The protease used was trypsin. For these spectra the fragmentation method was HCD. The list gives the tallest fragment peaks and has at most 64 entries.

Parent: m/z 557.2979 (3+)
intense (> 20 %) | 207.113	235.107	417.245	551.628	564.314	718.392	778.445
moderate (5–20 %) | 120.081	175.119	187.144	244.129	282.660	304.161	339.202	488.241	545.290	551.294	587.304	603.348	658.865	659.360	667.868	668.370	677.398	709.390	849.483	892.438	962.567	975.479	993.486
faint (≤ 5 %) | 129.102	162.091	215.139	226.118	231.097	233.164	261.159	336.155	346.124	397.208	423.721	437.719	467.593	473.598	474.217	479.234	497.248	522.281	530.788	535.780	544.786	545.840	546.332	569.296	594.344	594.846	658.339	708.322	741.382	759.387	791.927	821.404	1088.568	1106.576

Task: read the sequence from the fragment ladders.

The neutral mass is 1668.872 Da for the 3+ precursor at m/z 557.2979.

y series read C-terminus first; origin at water plus a proton (19.018):
y1 175.119: +156.101 = R
y2 304.161: +129.042 = E
y3 417.245: +113.084 = L/I
y4 564.314: +147.069 = F
y5 677.398: +113.084 = L/I
y6 778.445: +101.047 = T
y7 849.483: +71.038 = A
y8 962.567: +113.084 = L/I
What remains between the final y ion and the whole peptide (MH+)? 707.31 = an unassigned stretch

From the N-terminus, the b series, with one proton (1.007) as its origin:
b2 235.107: +234.100 = a gap that fits A + Y, or F + S, or H + P (order open)
b3 336.155: +101.048 = T
b(n) 708.322: +372.167 = a mass that would fit W + W
b(n) 821.404: +113.082 = L/I
b(n) 892.438: +71.034 = A
b(n) 993.486: +101.048 = T
b(n) 1106.576: +113.090 = L/I

Partial sequence: <234.100>T<372.167>LATLFLER. L = Leu or Ile.

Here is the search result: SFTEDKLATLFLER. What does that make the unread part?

SF accounts for the 234.100 gap (calc. 234.100).
EDK accounts for the 372.167 gap (calc. 372.164).
Whole peptide: calculated 1668.872 Da, measured 1668.872.

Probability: 99%
Peak assignments: 175.119 [y_1] | 304.161 [y_2] | 417.245 [y_3] | 564.314 [y_4] | 282.660 [y_4 2+] | 677.398 [y_5] | 339.202 [y_5 2+] | 778.445 [y_6] | 849.483 [y_7] | 962.567 [y_8] | 603.348 [y_10 2+] | 667.868 [y_11 2+] | 718.392 [y_12 2+] | 791.927 [y_13 2+] | 235.107 [b_2] | 336.155 [b_3] | 708.322 [b_6] | 821.404 [b_7] | 892.438 [b_8] | 993.486 [b_9] | 497.248 [b_9 2+] | 1106.576 [b_10] | 594.344 [y_10-H2O 2+] | 658.865 [y_11-H2O 2+] | 659.360 [y_11-NH3 2+] | 709.390 [y_12-H2O 2+] | 437.719 [b_8-H2O 2+] | 975.479 [b_9-H2O] | 488.241 [b_9-H2O 2+] | 1088.568 [b_10-H2O] | 544.786 [b_10-H2O 2+] | 207.113 [a_2] | 551.294 [precursor-H2O 3+] | 187.144 [TL-CO internal] | 215.139 [TL internal] | 231.097 [TE internal] | 233.164 [LF-CO internal] | 244.129 [DK internal] | 261.159 [LF internal] | 346.124 [TED internal] | 474.217 [TEDK internal] | 120.081 [immonium F] | 551.628 [precursor-H2O 3+ 13C] | 594.846 [y_10-H2O 2+ 13C] | 668.370 [y_11 2+ 13C]